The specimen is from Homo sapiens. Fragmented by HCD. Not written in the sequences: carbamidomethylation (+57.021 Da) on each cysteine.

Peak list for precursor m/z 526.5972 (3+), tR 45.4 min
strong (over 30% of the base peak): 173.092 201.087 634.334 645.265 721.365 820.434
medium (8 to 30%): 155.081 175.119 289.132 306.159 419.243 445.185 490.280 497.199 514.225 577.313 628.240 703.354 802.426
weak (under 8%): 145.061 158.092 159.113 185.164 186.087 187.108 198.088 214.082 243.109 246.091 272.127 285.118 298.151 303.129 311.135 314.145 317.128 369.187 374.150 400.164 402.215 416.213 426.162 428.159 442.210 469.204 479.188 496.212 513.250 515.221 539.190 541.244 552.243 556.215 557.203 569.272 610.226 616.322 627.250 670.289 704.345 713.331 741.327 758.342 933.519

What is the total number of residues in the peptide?
16 residues in total.

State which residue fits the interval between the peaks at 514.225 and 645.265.
Measured gap 131.040 versus residue mass 131.040: a match to methionine (M).

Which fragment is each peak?
175.119 y1 +R; 306.159 y2 +M; 419.243 y3 +I; 490.280 y4 +A; 577.313 y5 +S; 634.334 y6 +G; 721.365 y7 +S; 820.434 y8 +V; 933.519 y9 +I; 201.087 b2 +AE; 272.127 b3 +A; 514.225 b6 +GAN; 645.265 b7 +M; 158.092 y1-NH3; 289.132 y2-NH3; 402.215 y3-NH3; 616.322 y6-H2O; 703.354 y7-H2O; 704.345 y7-NH3; 802.426 y8-H2O; 311.135 b4-H2O; 496.212 b6-H2O; 497.199 b6-NH3; 627.250 b7-H2O; 628.240 b7-NH3; 741.327 b8-NH3; 173.092 a2; 145.061 SG internal; 159.113 VS-CO internal; 186.087 AN internal; 187.108 VS internal; 243.109 GAN internal; 246.091 NM internal; 303.129 SGSA internal; 314.145 AGAN internal; 317.128 ANM internal; 374.150 GANM internal

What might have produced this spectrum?
AEAGANMIVSGSAIMR, probability 99%

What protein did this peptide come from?
Ribulose-phosphate 3-epimerase (RPE, Q96AT9), residues 187 to 202.

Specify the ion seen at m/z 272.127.
The ion at m/z 272.127 is b3, corresponding to the first 3 residues (AEA), charge 1+.

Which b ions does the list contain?
b2, b3, b6 and b7.

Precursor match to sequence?
m/z calculated: 526.5973. Resulting error: -0.2 ppm.